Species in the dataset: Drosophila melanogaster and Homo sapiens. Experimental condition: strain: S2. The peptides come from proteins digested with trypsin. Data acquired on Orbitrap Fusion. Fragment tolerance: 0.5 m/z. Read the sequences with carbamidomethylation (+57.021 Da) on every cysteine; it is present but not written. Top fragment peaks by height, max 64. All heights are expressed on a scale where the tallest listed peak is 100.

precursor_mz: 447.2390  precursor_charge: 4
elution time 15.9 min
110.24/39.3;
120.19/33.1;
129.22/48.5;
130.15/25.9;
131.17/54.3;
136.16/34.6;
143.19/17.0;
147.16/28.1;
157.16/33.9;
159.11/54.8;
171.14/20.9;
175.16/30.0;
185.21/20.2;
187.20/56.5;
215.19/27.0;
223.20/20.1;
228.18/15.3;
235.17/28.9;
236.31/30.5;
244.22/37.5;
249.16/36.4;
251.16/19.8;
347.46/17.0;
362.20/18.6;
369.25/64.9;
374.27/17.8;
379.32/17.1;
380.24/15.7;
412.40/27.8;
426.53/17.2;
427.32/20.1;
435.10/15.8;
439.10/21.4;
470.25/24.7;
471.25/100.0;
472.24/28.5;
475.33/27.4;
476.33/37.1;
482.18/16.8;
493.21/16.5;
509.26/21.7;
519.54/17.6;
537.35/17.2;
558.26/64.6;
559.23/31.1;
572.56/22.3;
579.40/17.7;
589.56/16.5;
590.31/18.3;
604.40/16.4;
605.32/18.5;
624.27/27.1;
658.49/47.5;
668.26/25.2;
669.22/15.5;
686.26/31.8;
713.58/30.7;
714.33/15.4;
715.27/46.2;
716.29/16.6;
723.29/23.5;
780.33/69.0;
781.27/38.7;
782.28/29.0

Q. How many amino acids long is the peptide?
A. 17 residues in total.

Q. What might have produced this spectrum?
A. ASAIQHILEHQSPAAGR, 0.99

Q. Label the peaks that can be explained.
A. 175.16 [y1]; 374.27 [y4]; 558.26 [y6]; 686.26 [y7]; 412.40 [y8++]; 159.11 [b2]; 131.17 [a2]; 236.31 [y5++ or b5++]; 471.25 [y5 or b5]; 482.18 [b9++ or y13+++]; 590.31 [b6-H2O or y11++]; 658.49 [y12++ or b12++]; 110.24 [immonium H]; 559.23 [y6 iso1]